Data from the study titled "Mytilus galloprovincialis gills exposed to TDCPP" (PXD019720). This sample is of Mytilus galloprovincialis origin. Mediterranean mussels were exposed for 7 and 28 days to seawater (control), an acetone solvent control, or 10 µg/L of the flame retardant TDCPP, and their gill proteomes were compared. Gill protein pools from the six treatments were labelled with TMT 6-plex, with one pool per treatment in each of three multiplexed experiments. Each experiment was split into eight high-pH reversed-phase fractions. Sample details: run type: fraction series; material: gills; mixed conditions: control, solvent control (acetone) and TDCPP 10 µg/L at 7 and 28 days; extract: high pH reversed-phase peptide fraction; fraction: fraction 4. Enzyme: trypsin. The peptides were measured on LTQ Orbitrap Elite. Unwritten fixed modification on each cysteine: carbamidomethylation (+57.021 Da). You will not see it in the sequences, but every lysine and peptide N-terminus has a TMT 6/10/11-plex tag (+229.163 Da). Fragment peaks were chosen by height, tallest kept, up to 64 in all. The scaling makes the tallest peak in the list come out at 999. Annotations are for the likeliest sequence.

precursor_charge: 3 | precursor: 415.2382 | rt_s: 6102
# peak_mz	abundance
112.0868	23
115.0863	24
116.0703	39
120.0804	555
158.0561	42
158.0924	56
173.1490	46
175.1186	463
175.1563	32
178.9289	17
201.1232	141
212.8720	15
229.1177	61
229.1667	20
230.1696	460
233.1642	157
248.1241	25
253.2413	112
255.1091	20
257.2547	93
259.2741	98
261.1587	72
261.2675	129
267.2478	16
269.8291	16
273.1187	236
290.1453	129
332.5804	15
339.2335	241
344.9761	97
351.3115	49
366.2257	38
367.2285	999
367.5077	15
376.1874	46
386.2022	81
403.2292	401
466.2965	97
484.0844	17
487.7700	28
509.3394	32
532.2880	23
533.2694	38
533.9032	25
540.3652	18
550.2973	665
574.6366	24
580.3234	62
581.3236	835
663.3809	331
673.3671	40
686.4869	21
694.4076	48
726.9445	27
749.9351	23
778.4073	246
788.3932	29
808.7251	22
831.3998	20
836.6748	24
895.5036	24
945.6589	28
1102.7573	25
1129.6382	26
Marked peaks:
  112.0868 immonium R-NH3
  120.0804 immonium F
  158.0924 y1-NH3
  175.1186 y1
  201.1232 DI-CO internal
  229.1177 DI internal
  230.1696 intact tag
  233.1642 IF-CO internal
  261.1587 IF internal
  273.1187 y2-NH3
  290.1453 y2
  339.2335 a1
  367.2285 b1
  376.1874 DIF internal
  386.2022 y3-NH3
  403.2292 y3
  466.2965 b2
  532.2880 y4-H2O
  533.2694 y4-NH3
  550.2973 y4
  581.3236 b3
  663.3809 y5
  694.4076 b4
  778.4073 y6
Sequences that fit:
1. HVDIFLDR - confident, 99%
Formula: C54[13C]4H91N14[15N]O15 | Intensity explained: 81% | Backbone bonds with an ion: 7 of 7 | From protein: (S)-3-amino-2-methylpropionate transaminase (MGAL_10B036680, A0A8B6DME3)